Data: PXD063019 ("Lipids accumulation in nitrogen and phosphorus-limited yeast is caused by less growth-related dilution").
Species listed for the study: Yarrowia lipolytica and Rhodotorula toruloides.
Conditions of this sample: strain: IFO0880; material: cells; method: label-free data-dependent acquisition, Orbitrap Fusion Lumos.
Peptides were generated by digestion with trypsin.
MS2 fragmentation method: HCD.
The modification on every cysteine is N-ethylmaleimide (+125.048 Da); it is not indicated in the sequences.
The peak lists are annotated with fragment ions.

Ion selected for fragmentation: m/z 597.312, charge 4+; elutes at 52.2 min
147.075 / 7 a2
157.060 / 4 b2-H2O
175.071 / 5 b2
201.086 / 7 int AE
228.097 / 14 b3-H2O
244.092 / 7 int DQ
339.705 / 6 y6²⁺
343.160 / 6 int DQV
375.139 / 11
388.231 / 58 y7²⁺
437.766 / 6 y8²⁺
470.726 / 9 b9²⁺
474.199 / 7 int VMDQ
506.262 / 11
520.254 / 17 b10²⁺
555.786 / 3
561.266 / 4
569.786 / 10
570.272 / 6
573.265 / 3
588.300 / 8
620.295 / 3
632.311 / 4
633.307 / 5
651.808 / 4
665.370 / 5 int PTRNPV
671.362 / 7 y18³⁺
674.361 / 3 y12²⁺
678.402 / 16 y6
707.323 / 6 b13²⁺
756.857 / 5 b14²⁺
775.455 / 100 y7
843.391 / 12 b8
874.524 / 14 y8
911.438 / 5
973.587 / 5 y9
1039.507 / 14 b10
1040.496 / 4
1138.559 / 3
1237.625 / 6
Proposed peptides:
  SSAEPTRNPVMDQVVPPGHLVR [probable, 90%]
Molecular formula: C102H168N32O32S | Explained intensity: 79% | Backbone bonds with an ion: 9 of 21 | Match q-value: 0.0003 | Order taken from the database: A3-E4, P5-N8, M11-Q13, P17-R22